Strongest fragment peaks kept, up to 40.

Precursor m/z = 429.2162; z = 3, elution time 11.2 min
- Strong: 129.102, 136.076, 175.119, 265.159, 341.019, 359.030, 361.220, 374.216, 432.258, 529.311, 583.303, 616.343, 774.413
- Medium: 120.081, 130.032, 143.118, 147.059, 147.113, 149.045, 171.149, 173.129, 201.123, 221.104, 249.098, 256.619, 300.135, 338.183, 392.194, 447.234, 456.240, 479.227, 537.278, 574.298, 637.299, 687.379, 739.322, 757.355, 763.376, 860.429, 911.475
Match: C(pam)SLHSASPASVR [0.70]
Neutral mass: 1284.627 Da
Ion assignments: 529.311 [y5], 432.258 [y4], 774.413 [y8], 265.159 [y5^2], 361.220 [y3], 175.119 [y1], 616.343 [y6], 687.379 [y7], 456.240 [y9^2], 447.234 [y9-H2O^2], 739.322 [b7-H2O], 147.059 [a1], 201.123 [int(SL)], 300.135 [b5^2], 256.619 [b4^2], 173.129 [int(SL-CO)], 911.475 [y9], 338.183 [int(SLH)]

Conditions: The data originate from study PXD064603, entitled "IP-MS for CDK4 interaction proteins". Organism: Homo sapiens. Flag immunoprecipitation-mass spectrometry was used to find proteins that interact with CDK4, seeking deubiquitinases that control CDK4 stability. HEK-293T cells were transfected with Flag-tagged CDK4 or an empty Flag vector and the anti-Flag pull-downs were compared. Conditions of this sample: strain: HEK-293T; material: cells; genotype: Flag empty vector; treatment: anti-Flag immunoprecipitation; time: 48 h after transfection; extract: Flag M2-agarose pull-down, SDS-PAGE. Enzyme used for proteolysis: trypsin. Instrument used: Orbitrap Fusion Lumos. Fragmentation used: HCD.